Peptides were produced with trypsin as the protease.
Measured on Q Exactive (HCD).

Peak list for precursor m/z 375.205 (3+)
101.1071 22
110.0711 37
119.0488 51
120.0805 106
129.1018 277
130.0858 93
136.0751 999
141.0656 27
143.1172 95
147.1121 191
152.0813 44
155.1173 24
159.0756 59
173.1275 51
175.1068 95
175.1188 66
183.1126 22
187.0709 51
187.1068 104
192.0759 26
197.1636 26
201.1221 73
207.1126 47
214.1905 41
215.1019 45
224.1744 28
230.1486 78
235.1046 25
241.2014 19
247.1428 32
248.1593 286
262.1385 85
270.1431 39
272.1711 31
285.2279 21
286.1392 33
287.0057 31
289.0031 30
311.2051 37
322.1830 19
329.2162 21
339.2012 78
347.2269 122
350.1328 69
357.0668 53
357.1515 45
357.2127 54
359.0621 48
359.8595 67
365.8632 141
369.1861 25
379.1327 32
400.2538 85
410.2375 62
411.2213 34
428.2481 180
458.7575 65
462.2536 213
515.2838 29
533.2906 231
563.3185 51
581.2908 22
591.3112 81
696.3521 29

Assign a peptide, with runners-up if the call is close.
* KIN[Deamidated]AYADVTK: 98%

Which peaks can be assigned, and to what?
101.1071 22 a1
110.0711 37 ?
119.0488 51 ?
120.0805 106 ?
129.1018 277 y1-H2O
130.0858 93 y1-NH3
136.0751 999 Y immonium
141.0656 27 ?
143.1172 95 ?
147.1121 191 y1
152.0813 44 ?
155.1173 24 ?
159.0756 59 N[Deamidated]A-CO internal
173.1275 51 VT-CO internal
175.1068 95 ?
175.1188 66 ?
183.1126 22 VT-H2O internal
187.0709 51 N[Deamidated]A internal
187.1068 104 DV-CO internal
192.0759 26 ?
197.1636 26 ?
201.1221 73 VT internal
207.1126 47 AY-CO internal
214.1905 41 a2
215.1019 45 DV internal
224.1744 28 b2-H2O
230.1486 78 y2-H2O
235.1046 25 AY internal
241.2014 19 ?
247.1428 32 ?
248.1593 286 y2
262.1385 85 ?
270.1431 39 ?
272.1711 31 ?
285.2279 21 ?
286.1392 33 ADV internal
287.0057 31 ?
289.0031 30 ?
311.2051 37 ?
322.1830 19 ?
329.2162 21 a3
339.2012 78 b3-H2O
347.2269 122 y3
350.1328 69 N[Deamidated]AY internal
357.0668 53 ?
357.1515 45 ?
357.2127 54 b3
359.0621 48 ?
359.8595 67 ?
365.8632 141 ?
369.1861 25 ?
379.1327 32 ?
400.2538 85 a4
410.2375 62 b4-H2O
411.2213 34 b4-NH3
428.2481 180 b4
458.7575 65 ?
462.2536 213 y4
515.2838 29 y5-H2O
533.2906 231 y5
563.3185 51 a5
581.2908 22 ?
591.3112 81 b5
696.3521 29 y6

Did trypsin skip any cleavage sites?
Missed cleavages: 1; C-terminal to K1.

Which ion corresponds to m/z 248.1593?
Identity of m/z 248.1593: y2 - the last 2 residues (TK), charge 1+.

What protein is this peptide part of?
Large ribosomal subunit protein uL4 (rpl4, Q54Z69, Dictyostelium discoideum), residues 172 to 181.